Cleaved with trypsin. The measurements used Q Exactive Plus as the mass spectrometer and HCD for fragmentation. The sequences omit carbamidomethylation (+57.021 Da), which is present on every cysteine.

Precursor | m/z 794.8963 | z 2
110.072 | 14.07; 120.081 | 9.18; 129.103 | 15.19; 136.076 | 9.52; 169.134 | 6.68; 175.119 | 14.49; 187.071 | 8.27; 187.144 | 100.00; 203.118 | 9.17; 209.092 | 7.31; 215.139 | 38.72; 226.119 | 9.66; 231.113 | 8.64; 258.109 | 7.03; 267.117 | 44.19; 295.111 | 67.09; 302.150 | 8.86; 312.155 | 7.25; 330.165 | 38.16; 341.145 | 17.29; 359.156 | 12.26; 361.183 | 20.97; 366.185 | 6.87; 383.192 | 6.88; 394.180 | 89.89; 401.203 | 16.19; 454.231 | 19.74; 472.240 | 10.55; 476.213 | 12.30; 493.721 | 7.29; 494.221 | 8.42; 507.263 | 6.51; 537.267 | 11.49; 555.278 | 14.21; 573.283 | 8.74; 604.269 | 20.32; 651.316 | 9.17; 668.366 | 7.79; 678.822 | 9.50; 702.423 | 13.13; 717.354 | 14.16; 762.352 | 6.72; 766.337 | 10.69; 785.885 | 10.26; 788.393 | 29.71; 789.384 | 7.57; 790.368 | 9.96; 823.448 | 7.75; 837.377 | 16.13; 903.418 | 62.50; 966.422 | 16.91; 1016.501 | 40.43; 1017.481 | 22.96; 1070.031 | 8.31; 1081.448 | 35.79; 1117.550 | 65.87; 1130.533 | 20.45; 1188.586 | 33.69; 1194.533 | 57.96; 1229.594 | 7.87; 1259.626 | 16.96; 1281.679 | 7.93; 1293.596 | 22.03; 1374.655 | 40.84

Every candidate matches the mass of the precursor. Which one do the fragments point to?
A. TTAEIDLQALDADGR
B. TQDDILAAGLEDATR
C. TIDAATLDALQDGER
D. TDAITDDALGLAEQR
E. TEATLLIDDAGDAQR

Answer: C, TIDAATLDALQDGER. Matched b and y ions by option: 3 for A, 1 for B, 17 for C, 3 for D and 2 for E.

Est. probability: 99%
Fragment assignments: 175.119 is y1; 187.071 is int(DA); 187.144 is a2; 215.139 is b2; 258.109 is int(DAA); 312.155 is b3-H2O; 330.165 is b3; 359.156 is int(DAAT); 361.183 is y3; 383.192 is b4-H2O; 401.203 is b4; 454.231 is b5-H2O; 472.240 is b5; 476.213 is y4; 555.278 is b6-H2O; 573.283 is b6; 604.269 is y5; 668.366 is b7-H2O; 678.822 is y13-H2O^2+; 717.354 is y6; 785.885 is prec-H2O^2+; 788.393 is y7; 903.418 is y8; 1016.501 is y9; 1117.550 is y10; 1188.586 is y11; 1259.626 is y12; 1374.655 is y13
Probable second peptide in the scan: M(ox)FVLDEADEM(ox)LSR/2 at m/z 794.36, with 295.111 is b2; 394.180 is b3; 507.263 is b4; 651.316 is y5; 766.337 is y6; 837.377 is y7; 966.422 is y8; 1081.448 is y9; 1194.533 is y10; 1293.596 is y11